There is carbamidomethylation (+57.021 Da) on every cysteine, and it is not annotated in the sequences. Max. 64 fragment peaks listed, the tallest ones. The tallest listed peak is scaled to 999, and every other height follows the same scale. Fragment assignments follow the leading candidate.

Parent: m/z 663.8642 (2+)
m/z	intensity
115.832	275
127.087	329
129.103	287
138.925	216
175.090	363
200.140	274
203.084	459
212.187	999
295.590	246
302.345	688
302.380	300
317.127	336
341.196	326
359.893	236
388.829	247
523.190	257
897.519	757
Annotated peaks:
y1-H2O: 129.103
a2: 175.090
b2: 203.084
b3: 317.127
y3: 341.196
y8: 897.519
Rank 1: AMNITTQLLHGK, highly likely
Modifications: none
Molecular formula: C57H99N17O17S
Error: +1.0 ppm
Matched intensity: 38%
Bonds covered: 4 of 11
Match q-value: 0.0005
Protein match: Large ribosomal subunit protein uL23m (MRP20, P32387)
Protein positions: 130-141
Species: Saccharomyces cerevisiae
Precursor neutral mass: 1325.714 Da
Order not shown by the fragments: A1-M2, T5-L9, H10-K12

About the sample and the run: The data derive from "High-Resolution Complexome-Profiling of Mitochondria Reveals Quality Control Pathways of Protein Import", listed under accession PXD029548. The sample was obtained from Saccharomyces cerevisiae. Conditions of this sample: material: isolated mitochondria; extract: digitonin-solubilised protein complexes, blue native gel slice; fraction: gel slice 113. Protein cleavage by trypsin. Instrument = Orbitrap Exploris 480.